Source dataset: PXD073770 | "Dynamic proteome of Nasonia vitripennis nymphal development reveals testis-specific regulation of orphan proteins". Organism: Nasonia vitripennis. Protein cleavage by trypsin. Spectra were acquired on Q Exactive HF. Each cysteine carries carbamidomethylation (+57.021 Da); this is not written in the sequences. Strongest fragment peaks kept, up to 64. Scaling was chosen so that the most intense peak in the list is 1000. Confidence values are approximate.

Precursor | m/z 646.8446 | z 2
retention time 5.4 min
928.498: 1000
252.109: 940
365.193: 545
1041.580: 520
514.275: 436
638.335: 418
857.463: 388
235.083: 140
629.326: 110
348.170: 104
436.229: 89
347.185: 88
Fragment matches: b2-NH3 at 235.083, b2 at 252.109, b3-H2O at 347.185, b3-NH3 at 348.170, b3 at 365.193, b4 at 436.229, y4 at 514.275, parent-NH3^2 at 638.335, y7 at 857.463, y8 at 928.498, y9 at 1041.580
Peptide: NHIASQKPQNR
Chance of being right: 90%
Not ruled out: nothing close
Modified residues: none
Elemental formula: C53H89N21O17
Mass error: +0.1 ppm
Share of listed intensity explained: 98%
Bonds covered: 4 of 10
Protein match: Sodium/potassium-transporting ATPase subunit beta-2 (100120521, A0A7M7G561)
Protein positions: 214-224
Taxon: Nasonia vitripennis